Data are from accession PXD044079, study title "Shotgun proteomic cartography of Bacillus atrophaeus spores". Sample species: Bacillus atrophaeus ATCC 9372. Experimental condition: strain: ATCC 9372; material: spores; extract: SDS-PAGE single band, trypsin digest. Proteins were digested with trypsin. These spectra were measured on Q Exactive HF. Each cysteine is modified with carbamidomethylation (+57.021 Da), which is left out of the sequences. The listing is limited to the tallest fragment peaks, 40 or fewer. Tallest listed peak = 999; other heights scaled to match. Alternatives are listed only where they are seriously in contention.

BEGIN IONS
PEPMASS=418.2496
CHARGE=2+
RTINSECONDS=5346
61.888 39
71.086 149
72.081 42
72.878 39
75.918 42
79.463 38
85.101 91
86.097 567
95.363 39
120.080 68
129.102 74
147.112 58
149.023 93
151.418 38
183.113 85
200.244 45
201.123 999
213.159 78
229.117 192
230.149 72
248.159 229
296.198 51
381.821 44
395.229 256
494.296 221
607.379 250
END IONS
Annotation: a2 201.123; imm. L/I 86.097; y3 395.229; y5 607.379; y2 248.159; y4 494.296; b2 229.117; int IV 213.159; y1-H2O 129.102; y2-H2O 230.149; imm. F 120.080; y1 147.112; imm. V 72.081
Possible identities:
1. DLIVFTK - 99%
Modifications: none
Calculated mass: 834.4851 Da
Cleavages seen: 5 of 6
Source protein: Bacterial Pleckstrin homology domain-containing protein (BATR1942_03875, A0ABM5LV48)
Position in protein: 42-48
Observed mass: 834.485 Da